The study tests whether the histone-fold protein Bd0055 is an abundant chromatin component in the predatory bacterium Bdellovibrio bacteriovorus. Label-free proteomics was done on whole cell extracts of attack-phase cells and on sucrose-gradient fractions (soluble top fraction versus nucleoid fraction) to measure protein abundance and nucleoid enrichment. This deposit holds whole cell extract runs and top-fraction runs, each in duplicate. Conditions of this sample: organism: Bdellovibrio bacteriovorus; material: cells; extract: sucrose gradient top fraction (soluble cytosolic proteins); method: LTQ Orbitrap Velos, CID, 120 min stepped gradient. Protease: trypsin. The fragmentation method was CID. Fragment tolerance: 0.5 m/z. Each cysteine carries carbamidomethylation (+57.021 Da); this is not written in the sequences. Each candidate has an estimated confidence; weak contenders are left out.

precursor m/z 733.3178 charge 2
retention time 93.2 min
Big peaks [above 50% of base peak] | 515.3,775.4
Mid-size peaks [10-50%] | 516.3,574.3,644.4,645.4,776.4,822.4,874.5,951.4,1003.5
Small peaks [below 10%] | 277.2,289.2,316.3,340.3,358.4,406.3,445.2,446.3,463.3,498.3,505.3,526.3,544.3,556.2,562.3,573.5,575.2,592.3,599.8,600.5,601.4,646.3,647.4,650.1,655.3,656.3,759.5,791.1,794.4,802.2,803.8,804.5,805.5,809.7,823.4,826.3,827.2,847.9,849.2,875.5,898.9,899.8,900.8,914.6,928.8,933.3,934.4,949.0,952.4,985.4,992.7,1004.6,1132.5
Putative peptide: EGFEEVMEPENR (99%)
Modified residues: none
Formula: C61H92N16O24S
Precursor error: +1.3 ppm
Bond coverage: 7 of 11
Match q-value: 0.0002
Order taken from the database: E1-F3, P9-E10, N11-R12
Ion assignments:
289.2 → y(2)
515.3 → y(4)
644.4 → y(5)
775.4 → y(6)
874.5 → y(7)
1003.5 → y(8)
1132.5 → y(9)
463.3 → b(4)
592.3 → b(5)
822.4 → b(7)
951.4 → b(8)
498.3 → y(4)-NH3
316.3 → b(3)-H2O
445.2 → b(4)-H2O
574.3 → b(5)-H2O
804.5 → b(7)-H2O
933.3 → b(8)-H2O
794.4 → a(7)
516.3 → y(4) M+1
575.2 → b(5)-H2O M+1
645.4 → y(5) M+1
776.4 → y(6) M+1
805.5 → b(7)-H2O M+1
823.4 → b(7) M+1
875.5 → y(7) M+1
934.4 → b(8)-H2O M+1
952.4 → b(8) M+1
1004.6 → y(8) M+1